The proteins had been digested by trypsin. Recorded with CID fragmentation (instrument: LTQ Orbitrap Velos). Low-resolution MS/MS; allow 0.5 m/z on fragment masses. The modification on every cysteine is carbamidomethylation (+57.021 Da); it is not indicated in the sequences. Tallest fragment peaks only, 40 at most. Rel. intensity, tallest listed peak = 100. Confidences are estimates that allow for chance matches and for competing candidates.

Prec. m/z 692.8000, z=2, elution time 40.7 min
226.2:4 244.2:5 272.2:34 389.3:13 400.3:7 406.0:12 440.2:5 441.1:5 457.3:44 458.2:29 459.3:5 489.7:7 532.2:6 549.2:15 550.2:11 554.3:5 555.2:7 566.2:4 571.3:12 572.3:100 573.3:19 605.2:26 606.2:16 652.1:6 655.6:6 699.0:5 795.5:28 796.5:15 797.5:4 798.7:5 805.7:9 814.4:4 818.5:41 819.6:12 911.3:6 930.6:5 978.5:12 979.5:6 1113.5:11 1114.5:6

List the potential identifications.
ENYCFVDGQPR (prob. 0.99)

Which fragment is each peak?
b2-H2O = 226.2; b2 = 244.2; y2 = 272.2; b3-H2O = 389.3; y3 = 400.3; y4-NH3 = 440.2; y4 = 457.3; y8^2+ = 489.7; b4-H2O = 549.2; y5-H2O = 554.3; y5-NH3 = 555.2; y9^2+ = 571.3; y5 = 572.3; y5 isotope = 573.3; b6-H2O = 795.5; b6-H2O isotope = 796.5; y7 = 818.5; y7 isotope = 819.6; b7-NH3 = 911.3; y8 = 978.5; y8 isotope = 979.5; b9 = 1113.5; b9 isotope = 1114.5

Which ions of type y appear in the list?
y2, y3, y4, y5, y7, y8 and y9.

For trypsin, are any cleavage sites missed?
Missed sites: 0.

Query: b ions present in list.
b2 and b9.